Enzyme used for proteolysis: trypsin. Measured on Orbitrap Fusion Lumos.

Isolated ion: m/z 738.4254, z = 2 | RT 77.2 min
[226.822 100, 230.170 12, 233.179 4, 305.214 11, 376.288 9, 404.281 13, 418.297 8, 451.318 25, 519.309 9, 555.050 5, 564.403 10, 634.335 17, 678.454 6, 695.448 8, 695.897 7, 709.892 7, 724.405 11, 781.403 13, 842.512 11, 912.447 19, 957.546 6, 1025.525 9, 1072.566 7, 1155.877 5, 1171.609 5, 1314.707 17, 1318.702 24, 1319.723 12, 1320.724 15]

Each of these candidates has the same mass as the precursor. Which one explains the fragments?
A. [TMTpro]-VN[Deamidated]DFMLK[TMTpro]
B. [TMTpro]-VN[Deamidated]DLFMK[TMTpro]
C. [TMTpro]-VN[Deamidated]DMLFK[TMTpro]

Best fit: A
Matching the b and y ions to the spectrum gives 12 for A, 8 for B and 8 for C.

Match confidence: 99%
Assignments: 451.318 is y1 | 564.403 is y2 | 695.448 is y3 | 842.512 is y4 | 957.546 is y5 | 1072.566 is y6 | 404.281 is b1 | 519.309 is b2 | 634.335 is b3 | 781.403 is b4 | 912.447 is b5 | 1025.525 is b6 | 376.288 is a1 | 305.214 is intact tag